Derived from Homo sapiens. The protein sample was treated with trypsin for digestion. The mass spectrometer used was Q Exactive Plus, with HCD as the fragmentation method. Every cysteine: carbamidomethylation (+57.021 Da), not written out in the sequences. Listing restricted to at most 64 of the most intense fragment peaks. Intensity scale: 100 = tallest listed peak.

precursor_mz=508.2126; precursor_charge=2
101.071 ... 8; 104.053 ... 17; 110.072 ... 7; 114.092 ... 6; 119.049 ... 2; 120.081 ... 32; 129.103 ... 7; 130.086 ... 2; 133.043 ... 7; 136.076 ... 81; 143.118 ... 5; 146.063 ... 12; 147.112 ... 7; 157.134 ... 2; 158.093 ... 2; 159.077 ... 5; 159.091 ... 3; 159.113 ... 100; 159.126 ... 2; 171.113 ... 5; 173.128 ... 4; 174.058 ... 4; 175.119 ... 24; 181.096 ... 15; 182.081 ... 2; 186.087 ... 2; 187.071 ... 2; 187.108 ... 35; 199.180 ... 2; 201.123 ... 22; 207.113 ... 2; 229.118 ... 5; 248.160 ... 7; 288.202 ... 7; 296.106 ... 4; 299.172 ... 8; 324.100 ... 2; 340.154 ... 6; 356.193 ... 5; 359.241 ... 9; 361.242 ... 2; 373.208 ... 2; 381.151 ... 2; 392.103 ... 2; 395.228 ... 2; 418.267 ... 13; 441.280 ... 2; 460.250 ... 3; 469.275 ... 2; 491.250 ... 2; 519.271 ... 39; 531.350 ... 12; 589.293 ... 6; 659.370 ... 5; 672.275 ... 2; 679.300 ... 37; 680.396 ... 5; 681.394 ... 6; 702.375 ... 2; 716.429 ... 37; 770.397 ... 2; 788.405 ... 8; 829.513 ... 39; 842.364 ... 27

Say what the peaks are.
y1	175.119
y2	288.202
y3	359.241
y4	519.271
y5	679.300
y5++	340.154
y6	842.364
b1	174.058
y1-NH3	158.093
a1	146.063
internal CCA	392.103
M immonium	104.053
C(cam) immonium	133.043
Y immonium	136.076

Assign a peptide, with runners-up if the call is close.
[Acetyl]-MYCCALR
How sure: almost certain, 99%
Further peaks fit a co-eluting peptide: SVLGQLGITK (2+), giving y1 147.112, b2 187.108, y2 248.160, y3 361.242, y4 418.267, y5 531.350, y7 716.429, y8 829.513